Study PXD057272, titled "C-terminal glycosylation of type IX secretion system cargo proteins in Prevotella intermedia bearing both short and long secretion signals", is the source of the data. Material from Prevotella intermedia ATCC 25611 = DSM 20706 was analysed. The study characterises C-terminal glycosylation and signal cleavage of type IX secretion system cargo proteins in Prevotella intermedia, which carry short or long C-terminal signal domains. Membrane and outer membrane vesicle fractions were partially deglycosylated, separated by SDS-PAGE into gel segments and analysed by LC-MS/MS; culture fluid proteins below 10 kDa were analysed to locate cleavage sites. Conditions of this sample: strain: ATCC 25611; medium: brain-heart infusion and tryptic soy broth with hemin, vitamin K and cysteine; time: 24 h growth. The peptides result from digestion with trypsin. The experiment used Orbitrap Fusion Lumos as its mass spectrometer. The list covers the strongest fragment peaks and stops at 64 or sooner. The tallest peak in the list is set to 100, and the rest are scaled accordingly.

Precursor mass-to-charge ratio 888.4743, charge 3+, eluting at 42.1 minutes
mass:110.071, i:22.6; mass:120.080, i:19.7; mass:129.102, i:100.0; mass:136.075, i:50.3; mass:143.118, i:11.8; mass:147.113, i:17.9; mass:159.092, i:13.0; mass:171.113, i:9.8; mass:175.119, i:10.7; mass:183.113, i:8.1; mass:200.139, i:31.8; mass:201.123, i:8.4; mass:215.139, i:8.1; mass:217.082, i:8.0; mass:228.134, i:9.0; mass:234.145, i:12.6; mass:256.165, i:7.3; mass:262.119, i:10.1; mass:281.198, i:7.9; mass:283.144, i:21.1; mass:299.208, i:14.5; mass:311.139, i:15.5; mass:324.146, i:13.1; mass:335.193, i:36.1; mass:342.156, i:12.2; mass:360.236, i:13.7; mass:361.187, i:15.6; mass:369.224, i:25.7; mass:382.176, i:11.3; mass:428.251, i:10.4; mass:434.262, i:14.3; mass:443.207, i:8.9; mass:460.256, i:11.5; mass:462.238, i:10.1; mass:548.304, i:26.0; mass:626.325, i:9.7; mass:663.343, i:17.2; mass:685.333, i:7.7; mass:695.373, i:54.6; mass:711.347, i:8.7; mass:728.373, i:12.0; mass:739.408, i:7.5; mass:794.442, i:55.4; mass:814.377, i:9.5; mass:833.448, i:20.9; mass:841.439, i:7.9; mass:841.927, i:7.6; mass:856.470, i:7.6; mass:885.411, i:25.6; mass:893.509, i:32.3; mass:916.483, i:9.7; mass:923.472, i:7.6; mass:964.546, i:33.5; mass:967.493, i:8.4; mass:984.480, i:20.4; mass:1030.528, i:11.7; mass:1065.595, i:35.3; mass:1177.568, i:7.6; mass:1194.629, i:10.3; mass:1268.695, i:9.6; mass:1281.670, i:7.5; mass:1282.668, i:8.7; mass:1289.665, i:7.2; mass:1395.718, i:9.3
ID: AKVENWKELGLNSETAVVFNVTSK
Confidence: 0.99
Formula: C119H191N31O38; Precursor error: +1.7 ppm; Explained intensity: 64%; Cleavages seen: 18 of 23; From protein: Phosphoenolpyruvate carboxykinase (ATP) (pckA, A0A2D3L7E1); Order not fixed by the main ion series: A1-K2, N5-W6, E8-L11
Matched peaks: 147.113 = y1, 234.145 = y2, 335.193 = y3, 434.262 = y4, 548.304 = y5, 695.373 = y6, 794.442 = y7, 893.509 = y8, 964.546 = y9, 1065.595 = y10, 1194.629 = y11, 1281.670 = y12, 1395.718 = y13, 200.139 = b2, 299.208 = b3, 428.251 = b4, 728.373 = b6, 856.470 = b7, 1268.695 = b11, 129.102 = y1-H2O, 183.113 = b2-NH3, 281.198 = b3-H2O, 711.347 = b6-NH3, 967.493 = b8-H2O, 841.439 = b15-H2O++, 841.927 = b15-NH3++, 143.118 = LG-CO internal, 171.113 = LG internal, 201.123 = VT internal, 217.082 = SE internal, 228.134 = LN internal, 262.119 = FN internal, 361.187 = VFN internal, 460.256 = VVFN internal, 462.238 = FNVT internal, 120.080 = imm(F), 1282.668 = y12 iso1
Apparently also in the isolation window: GFHTELEAVYEEYNM(ox)GLTSDGRK (3+), giving 342.156 = b3, 360.236 = y3, 443.207 = b4, 663.343 = y6, 685.333 = b6, 814.377 = b7, 833.448 = y8, 885.411 = b8, 984.480 = b9